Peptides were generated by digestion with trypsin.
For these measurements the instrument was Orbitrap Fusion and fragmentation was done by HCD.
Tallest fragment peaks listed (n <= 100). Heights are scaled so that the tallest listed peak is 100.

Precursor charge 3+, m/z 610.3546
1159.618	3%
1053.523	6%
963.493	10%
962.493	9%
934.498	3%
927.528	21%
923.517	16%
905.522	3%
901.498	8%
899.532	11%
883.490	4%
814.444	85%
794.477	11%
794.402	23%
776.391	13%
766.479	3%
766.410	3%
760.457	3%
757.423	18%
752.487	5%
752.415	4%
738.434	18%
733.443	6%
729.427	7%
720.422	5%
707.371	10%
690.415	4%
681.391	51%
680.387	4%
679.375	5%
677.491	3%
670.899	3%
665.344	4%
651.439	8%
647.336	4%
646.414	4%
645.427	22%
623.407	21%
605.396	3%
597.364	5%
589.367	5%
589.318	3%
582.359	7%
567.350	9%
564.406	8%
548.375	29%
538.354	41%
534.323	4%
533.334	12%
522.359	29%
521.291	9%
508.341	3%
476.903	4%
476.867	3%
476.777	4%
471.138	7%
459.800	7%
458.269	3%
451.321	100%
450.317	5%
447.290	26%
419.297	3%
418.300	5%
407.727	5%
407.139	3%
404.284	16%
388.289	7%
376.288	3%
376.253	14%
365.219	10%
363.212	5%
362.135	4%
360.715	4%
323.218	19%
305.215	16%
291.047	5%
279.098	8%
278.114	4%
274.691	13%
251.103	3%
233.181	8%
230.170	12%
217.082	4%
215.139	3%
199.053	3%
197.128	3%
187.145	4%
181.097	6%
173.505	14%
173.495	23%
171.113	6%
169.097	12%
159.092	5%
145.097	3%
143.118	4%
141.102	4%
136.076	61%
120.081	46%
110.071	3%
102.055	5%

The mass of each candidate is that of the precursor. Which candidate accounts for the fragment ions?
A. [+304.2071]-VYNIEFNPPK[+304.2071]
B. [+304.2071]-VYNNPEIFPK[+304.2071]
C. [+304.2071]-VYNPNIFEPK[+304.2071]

[+304.2071]-VYNIEFNPPK[+304.2071], choice A.

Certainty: 99%
Marked peaks: 451.321 y1, 136.076 immonium Y, 681.391 b3, 120.081 immonium F, 548.375 y2, 645.427 y3, 323.218 y3^2, 923.517 b5, 404.284 b1, 305.215 intact tag, 274.691 y2^2, 794.477 b4, 567.350 b2, 102.055 immonium E, 766.479 a4, 376.288 a1
Likely also present: [+304.2071]-AAYFGIYDTAK[+304.2071], 3+, precursor 610.01. Ions: 447.290 b2, 522.359 y2, 623.407 y3, 738.434 y4, 757.423 b4, 814.444 b5, 901.498 y5, 927.528 b6